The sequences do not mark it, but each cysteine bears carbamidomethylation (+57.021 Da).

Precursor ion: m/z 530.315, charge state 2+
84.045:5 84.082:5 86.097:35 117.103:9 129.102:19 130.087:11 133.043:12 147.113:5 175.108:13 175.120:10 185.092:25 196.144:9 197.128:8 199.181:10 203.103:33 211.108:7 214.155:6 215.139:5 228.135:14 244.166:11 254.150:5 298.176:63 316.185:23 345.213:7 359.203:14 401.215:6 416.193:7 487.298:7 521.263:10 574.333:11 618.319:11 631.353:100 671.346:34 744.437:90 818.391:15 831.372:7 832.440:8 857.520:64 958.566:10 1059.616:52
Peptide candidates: {"TTLLGSKPSR": "90%"}
Modified residues: none
Theoretical neutral mass: 1058.6084 Da
Intensity explained: 71%
Cleavages seen: 8 of 9
Stretches of unproven order: P8-S9
Explained peaks: 84.082 -> immonium K-NH3; 86.097 -> immonium L/I; 175.108 -> a(2); 175.120 -> y(1); 185.092 -> b(2)-H2O; 197.128 -> int. TL-H2O; 203.103 -> b(2); 215.139 -> int. TL; 298.176 -> b(3)-H2O; 316.185 -> b(3); 359.203 -> y(3); 487.298 -> y(4); 574.333 -> y(5); 631.353 -> y(6); 744.437 -> y(7); 857.520 -> y(8); 958.566 -> y(9); 1059.616 -> prec

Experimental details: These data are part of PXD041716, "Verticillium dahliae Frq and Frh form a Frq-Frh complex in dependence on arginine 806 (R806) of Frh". organism=Verticillium dahliae JR2. The sample: strain: JR2; material: mycelium; medium: simulated xylem medium; time: 2 days; extract: GFP pull-down eluate. The enzyme used for digestion was trypsin. The peptides were measured on Q Exactive HF. Fragments with a clear isotope pattern were recalculated as singly charged ions.